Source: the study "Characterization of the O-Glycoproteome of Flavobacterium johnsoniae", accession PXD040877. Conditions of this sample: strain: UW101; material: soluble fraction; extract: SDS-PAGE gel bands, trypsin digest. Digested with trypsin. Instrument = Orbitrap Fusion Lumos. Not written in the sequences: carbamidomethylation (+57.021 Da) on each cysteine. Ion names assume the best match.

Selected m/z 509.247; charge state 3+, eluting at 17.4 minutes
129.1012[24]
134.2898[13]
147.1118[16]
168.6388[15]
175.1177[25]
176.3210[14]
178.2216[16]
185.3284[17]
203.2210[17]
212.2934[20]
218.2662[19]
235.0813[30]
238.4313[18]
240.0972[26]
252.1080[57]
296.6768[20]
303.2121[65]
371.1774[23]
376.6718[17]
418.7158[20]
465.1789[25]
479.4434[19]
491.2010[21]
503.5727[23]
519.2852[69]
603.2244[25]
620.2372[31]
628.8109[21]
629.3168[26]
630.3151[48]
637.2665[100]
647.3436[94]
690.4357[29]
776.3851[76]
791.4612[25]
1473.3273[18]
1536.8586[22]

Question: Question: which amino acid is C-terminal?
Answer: R, that is, arginine.

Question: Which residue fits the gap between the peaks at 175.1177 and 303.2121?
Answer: The step is 128.0944; lysine (K) has residue mass 128.0950 and matches it.

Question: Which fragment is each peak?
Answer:
175.1177: y1 +R
303.2121: y2 +K
519.2852: y4 +SE
647.3436: y5 +Q
776.3851: y6 +E
252.1080: b2 +NH
637.2665: b5 +QQE
630.3151: y5-NH3
628.8109: y10-H2O(2+)
235.0813: b2-NH3
491.2010: b4-NH3
620.2372: b5-NH3
503.5727: prec-NH3(3+)
629.3168: y10-H2O(2+) iso1

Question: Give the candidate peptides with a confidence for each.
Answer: NHQQELEQSEKR
Confidence: 99%

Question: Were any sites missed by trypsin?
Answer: Uncut after K11; total 1.